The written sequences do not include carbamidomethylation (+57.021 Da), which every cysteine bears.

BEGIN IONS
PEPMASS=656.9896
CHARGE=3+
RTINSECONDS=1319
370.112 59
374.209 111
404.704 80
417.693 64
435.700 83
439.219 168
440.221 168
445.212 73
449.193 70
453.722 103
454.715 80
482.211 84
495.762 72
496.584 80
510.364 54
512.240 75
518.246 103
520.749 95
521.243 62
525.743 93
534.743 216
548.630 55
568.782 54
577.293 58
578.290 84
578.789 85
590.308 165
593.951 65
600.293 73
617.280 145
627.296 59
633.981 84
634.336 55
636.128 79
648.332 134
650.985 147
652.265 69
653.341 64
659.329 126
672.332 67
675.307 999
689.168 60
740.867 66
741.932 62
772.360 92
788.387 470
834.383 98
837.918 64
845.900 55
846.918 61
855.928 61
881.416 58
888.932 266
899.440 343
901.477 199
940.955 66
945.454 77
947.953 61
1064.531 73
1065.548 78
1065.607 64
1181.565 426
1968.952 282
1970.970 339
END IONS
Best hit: ATSQTHAHAYLLGEDQAR
Match confidence: 0.90
Mods: none | From protein: Phosphoribosylformylglycinamidine synthase subunit PurL (purL, Q9A5F0) | Residues: 659-676 | Taxon: Caulobacter vibrioides | Neutral mass: 1967.947 Da | Residues the ladder does not order: A1-H6, A7-H8, G13-E14, Q16-R18
Matched peaks: {"y(6)": 675.31, "y(7)": 788.39, "b(11)": 1181.57, "parent": 1968.95, "b(17)-H2O^2": 888.93, "b(10)^2": 534.74, "y(8)": 901.48, "parent-H2O^3": 650.99, "y(3)": 374.21, "b(8)": 834.38, "b(10)-H2O^2": 525.74, "y(9)": 1064.53, "y(12)^2": 672.33, "b(14)^2": 740.87, "y(17)-NH3^2": 940.96, "b(8)^2": 417.69, "y(15)-NH3^2": 846.92}

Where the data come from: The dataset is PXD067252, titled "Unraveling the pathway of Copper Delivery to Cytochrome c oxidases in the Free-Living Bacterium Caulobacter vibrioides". Biological source: Caulobacter vibrioides NA1000. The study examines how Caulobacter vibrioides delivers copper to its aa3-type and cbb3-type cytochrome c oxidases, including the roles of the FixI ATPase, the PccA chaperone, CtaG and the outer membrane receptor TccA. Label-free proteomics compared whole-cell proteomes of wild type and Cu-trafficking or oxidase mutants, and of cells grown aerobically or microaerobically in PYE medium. The sample: strain: NA1000; material: whole cells. Proteins were subjected to digestion with trypsin. Instrument used: timsTOF Pro.